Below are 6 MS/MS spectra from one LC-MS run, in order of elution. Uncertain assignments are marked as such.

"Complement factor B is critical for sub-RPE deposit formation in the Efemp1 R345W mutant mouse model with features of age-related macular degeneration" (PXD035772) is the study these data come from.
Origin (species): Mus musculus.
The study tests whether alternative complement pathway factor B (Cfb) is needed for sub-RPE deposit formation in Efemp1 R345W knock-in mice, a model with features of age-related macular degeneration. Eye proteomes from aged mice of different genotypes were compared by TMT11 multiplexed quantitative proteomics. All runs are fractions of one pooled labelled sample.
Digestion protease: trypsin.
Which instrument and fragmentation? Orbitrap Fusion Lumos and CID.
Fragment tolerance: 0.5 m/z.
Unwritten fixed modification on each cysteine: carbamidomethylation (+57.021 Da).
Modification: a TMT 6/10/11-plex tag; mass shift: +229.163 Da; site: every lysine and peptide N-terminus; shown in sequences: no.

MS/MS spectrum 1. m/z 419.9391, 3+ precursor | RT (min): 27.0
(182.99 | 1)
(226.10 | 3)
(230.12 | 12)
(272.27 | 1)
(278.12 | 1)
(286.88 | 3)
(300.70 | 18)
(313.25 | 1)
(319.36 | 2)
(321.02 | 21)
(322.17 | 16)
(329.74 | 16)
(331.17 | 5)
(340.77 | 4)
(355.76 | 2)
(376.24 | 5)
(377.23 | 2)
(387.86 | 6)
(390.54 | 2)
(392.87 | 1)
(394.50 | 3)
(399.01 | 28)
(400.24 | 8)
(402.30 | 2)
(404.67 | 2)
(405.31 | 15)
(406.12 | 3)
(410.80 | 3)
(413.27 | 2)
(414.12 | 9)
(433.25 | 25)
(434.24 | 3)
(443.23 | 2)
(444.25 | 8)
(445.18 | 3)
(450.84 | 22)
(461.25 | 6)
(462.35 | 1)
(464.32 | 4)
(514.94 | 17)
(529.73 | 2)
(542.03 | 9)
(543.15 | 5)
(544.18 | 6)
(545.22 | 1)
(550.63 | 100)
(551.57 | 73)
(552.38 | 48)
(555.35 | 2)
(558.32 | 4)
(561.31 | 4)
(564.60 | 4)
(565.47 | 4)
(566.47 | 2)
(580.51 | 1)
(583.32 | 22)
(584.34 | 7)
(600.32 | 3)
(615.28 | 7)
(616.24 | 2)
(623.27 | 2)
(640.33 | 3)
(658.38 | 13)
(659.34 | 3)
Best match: TLRPQGK
Estimated confidence: 0.90
Modified residues: only the fixed ones; Bonds covered: 6 of 6
Annotated peaks:
| m/z | ion |
|---|---|
| 300.70 | b3++ |
| 329.74 | y4++ |
| 331.17 | b1 |
| 376.24 | y1 |
| 377.23 | y1 isotope |
| 414.12 | prec-H2O+++ |
| 433.25 | y2 |
| 434.24 | y2 isotope |
| 444.25 | b2 |
| 445.18 | b2 isotope |
| 464.32 | y6++ |
| 561.31 | y3 |
| 583.32 | b3-NH3 |
| 584.34 | b3-NH3 isotope |
| 600.32 | b3 |
| 658.38 | y4 |
| 659.34 | y4 isotope |

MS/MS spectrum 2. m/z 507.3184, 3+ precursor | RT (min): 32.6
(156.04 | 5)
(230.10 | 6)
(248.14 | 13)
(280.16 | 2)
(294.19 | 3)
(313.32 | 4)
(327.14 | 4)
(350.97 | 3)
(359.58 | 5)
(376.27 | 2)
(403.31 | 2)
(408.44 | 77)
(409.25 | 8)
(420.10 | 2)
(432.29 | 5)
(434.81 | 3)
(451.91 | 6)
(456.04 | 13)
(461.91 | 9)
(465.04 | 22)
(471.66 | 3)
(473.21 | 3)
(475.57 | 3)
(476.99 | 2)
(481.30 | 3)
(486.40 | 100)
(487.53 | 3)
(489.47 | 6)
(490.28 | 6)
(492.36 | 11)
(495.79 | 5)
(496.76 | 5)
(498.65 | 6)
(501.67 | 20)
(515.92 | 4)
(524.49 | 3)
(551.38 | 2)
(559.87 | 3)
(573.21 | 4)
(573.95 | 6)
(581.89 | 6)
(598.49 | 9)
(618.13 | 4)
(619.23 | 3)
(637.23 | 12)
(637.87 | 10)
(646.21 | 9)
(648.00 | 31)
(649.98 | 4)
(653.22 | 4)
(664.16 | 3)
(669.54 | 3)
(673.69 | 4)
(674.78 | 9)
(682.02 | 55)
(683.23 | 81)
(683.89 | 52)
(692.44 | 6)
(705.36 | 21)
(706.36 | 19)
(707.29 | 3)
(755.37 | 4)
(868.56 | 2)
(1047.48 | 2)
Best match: KLDSQNK
Estimated confidence: 0.80
Annotated peaks:
| m/z | ion |
|---|---|
| 376.27 | y1 |
| 408.44 | b3++ |
| 451.91 | b4++ |
| 501.67 | prec-H2O+++ |
| 515.92 | b5++ |
| 705.36 | y4 |

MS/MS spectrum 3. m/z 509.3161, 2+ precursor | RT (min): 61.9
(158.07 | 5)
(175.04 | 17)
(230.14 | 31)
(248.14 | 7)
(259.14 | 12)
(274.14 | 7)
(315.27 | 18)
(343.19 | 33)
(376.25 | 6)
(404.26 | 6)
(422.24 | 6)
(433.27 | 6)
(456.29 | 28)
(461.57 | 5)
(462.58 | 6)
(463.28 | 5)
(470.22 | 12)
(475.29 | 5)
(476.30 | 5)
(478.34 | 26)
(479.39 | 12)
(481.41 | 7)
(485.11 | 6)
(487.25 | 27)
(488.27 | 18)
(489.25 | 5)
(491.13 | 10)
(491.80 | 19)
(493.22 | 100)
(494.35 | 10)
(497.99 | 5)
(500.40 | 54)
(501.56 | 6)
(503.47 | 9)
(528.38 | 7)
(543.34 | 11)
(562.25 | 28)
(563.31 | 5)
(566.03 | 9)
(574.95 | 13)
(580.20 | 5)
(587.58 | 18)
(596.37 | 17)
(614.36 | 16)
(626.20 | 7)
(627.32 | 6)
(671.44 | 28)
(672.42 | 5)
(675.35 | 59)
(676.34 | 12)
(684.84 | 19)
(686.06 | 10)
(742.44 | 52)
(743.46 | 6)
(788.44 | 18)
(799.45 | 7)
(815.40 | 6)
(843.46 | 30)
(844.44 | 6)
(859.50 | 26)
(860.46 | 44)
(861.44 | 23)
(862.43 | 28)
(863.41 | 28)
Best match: LLSAGATR
Estimated confidence: 0.95
Modified residues: only the fixed ones; Bonds covered: 7 of 7
Annotated peaks:
| m/z | ion |
|---|---|
| 158.07 | y1-NH3 |
| 175.04 | y1 |
| 259.14 | y2-NH3 |
| 315.27 | a1 |
| 343.19 | b1 |
| 404.26 | y4 |
| 456.29 | b2 |
| 475.29 | y5 |
| 500.40 | prec-H2O++ |
| 543.34 | b3 |
| 562.25 | y6 |
| 563.31 | y6 isotope |
| 596.37 | b4-H2O |
| 614.36 | b4 |
| 671.44 | b5 |
| 672.42 | b5 isotope |
| 675.35 | y7 |
| 676.34 | y7 isotope |
| 742.44 | b6 |
| 743.46 | b6 isotope |
| 843.46 | b7 |
| 844.44 | b7 isotope |

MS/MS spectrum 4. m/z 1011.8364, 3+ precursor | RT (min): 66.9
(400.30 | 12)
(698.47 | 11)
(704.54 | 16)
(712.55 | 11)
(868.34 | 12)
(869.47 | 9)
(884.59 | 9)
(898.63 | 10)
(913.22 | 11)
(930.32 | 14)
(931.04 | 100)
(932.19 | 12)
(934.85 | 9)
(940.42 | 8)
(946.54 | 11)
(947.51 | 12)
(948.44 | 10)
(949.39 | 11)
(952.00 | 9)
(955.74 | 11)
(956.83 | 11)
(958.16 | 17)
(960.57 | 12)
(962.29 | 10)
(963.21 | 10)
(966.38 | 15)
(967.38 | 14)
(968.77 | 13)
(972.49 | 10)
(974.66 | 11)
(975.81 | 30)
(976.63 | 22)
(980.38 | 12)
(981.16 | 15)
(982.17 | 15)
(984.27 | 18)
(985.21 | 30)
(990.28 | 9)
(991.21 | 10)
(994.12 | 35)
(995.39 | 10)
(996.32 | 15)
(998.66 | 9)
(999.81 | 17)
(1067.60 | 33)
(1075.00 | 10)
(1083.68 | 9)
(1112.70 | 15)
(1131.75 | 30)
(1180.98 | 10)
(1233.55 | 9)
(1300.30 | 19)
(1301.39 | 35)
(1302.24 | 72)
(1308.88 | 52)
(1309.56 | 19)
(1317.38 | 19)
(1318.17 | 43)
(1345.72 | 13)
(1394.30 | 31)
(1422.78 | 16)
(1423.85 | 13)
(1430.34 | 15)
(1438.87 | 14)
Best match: unknown

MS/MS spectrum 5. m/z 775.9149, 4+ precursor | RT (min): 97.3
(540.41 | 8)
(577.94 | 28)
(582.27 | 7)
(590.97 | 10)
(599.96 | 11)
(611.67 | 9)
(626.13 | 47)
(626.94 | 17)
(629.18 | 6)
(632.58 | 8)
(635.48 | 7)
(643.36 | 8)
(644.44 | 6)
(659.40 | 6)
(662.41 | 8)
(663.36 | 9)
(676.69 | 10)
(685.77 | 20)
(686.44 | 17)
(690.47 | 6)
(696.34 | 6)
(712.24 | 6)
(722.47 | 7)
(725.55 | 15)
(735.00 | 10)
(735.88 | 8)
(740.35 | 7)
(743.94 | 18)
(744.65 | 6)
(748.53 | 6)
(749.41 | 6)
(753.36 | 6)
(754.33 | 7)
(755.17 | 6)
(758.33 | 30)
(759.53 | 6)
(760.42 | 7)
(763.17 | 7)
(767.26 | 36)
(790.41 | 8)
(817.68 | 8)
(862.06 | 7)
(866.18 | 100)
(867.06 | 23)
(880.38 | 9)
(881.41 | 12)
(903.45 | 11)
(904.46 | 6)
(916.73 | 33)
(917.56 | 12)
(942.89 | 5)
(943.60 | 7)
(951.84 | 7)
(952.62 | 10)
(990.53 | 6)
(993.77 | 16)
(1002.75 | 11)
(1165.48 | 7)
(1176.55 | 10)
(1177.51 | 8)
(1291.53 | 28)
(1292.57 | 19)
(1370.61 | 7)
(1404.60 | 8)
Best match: TSDYGQSETATPALAQPQPAKPVER
Estimated confidence: 0.90
Modified residues: only the fixed ones; Bonds covered: 9 of 24
Annotated peaks:
| m/z | ion |
|---|---|
| 599.96 | b9++ |
| 611.67 | y15+++ |
| 626.13 | y9++ |
| 696.34 | b4 |
| 725.55 | y11++ or b12-H2O++ |
| 753.36 | b5 |
| 862.06 | b15++ |
| 866.18 | y14++ |
| 881.41 | b6 |
| 916.73 | y15++ |
| 993.77 | y17-H2O++ |
| 1002.75 | y17++ |
| 1370.61 | b11 |

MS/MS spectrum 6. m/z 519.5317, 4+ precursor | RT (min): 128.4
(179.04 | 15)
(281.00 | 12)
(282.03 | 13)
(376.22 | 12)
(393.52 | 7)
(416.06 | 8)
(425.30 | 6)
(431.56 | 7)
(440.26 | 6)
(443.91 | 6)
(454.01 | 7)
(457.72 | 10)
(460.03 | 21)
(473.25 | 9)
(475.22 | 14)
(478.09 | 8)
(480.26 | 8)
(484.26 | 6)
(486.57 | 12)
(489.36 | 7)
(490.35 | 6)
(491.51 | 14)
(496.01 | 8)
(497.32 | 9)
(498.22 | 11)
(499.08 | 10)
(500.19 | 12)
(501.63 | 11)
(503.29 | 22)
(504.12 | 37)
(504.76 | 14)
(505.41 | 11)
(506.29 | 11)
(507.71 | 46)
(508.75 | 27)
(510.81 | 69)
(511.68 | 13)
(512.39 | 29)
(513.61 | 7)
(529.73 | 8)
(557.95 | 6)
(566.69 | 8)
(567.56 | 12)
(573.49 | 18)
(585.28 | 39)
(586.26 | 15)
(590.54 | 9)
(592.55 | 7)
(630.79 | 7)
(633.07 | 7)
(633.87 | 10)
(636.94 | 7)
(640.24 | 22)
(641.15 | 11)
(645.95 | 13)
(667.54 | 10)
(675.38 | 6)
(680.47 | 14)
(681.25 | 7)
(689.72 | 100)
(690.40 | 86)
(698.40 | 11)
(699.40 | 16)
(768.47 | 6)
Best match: no confident match